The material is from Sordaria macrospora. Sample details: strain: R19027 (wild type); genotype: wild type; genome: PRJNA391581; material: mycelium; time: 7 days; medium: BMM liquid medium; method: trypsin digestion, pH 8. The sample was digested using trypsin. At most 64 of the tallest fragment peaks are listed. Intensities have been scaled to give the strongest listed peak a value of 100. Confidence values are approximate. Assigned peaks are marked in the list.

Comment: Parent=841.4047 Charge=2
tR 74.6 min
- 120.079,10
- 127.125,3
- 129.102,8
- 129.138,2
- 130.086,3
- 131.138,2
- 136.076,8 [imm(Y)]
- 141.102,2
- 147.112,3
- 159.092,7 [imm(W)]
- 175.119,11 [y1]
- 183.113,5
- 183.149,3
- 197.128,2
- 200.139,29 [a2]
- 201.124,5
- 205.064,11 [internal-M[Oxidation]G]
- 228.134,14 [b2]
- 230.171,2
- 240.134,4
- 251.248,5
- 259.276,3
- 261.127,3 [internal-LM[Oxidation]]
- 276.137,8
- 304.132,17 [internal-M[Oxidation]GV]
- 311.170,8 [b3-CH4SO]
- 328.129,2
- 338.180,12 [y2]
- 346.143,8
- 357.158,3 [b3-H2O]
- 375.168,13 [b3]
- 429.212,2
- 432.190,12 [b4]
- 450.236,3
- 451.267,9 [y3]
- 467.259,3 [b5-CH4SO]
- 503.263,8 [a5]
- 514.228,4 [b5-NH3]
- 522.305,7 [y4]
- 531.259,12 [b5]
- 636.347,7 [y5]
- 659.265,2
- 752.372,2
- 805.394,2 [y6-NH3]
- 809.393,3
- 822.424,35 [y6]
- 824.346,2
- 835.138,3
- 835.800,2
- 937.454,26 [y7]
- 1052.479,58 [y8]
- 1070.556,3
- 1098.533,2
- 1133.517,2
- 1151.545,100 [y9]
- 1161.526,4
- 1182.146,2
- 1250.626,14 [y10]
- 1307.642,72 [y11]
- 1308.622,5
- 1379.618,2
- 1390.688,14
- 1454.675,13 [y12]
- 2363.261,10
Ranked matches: {"NLM[Oxidation]GVVDDWNALYR": "99%"}
Modified residues: oxidation on M3
Intensity explained: 78%
Cleavages seen: 12 of 13
Source protein: S-adenosyl-L-methionine-dependent methyltransferase (SMACR_12884, A0A8S8ZBU3)
Residues: 202-215
Organism: Sordaria macrospora